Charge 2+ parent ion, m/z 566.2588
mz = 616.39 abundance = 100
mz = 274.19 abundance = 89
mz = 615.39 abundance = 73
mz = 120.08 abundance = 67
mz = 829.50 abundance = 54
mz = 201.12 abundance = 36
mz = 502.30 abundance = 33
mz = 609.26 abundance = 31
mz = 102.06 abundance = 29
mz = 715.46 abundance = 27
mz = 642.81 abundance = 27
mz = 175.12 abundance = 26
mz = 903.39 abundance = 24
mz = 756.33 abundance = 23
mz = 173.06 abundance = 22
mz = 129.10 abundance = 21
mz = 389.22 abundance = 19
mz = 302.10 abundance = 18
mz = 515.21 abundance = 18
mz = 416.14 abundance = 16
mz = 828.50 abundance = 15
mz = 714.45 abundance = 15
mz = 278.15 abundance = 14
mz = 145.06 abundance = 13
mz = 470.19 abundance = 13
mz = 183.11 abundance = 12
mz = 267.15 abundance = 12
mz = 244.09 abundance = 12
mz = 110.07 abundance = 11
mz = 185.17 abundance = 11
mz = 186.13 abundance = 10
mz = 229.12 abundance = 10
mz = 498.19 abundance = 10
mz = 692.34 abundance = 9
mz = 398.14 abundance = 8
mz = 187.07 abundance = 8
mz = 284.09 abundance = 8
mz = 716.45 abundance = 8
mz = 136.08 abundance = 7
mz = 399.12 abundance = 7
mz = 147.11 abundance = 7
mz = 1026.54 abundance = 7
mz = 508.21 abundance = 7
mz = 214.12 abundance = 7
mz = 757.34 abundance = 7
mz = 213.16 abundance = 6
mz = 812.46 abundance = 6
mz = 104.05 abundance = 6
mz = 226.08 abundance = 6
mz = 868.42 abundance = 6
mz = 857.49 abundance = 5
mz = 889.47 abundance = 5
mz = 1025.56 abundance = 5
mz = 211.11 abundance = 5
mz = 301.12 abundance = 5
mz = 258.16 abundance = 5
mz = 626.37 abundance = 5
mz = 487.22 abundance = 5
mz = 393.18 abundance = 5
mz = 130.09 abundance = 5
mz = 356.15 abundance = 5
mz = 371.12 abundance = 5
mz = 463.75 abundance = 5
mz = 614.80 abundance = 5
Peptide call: EVFFTDDMK - high, 99%
Monoisotopic mass: 1130.4954 Da
Precursor error: +6.7 ppm
Backbone bonds with an ion: 7 of 8
Protein: Sulfate adenylyltransferase (sat, A0A8S0WL52)
Location: 133-141
Protein's organism: Acididesulfobacillus acetoxydans
Identified fragments:
120.08  immonium F
201.12  a2
609.26  y5
102.06  a1
903.39  y7
756.33  y6
129.10  y1-18
278.15  y2
229.12  b2
147.11  y1
508.21  y4
104.05  immonium M
211.11  b2-18
393.18  y3
130.09  y1-17
Probable co-eluting peptide: DGENVLLDVR (2+, m/z 565.30): b2 173.06, y1 175.12, y2 274.19, b3 302.10, y3 389.22, b4 416.14, y4 502.30, b5 515.21, y5 615.39, y6 714.45, y7 828.50

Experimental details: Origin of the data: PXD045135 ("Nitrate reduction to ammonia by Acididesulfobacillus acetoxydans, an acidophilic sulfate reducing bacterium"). Species: Acididesulfobacillus acetoxydans. Proteins were proteolysed with trypsin. How were the spectra acquired? On Orbitrap Exploris 480, using HCD.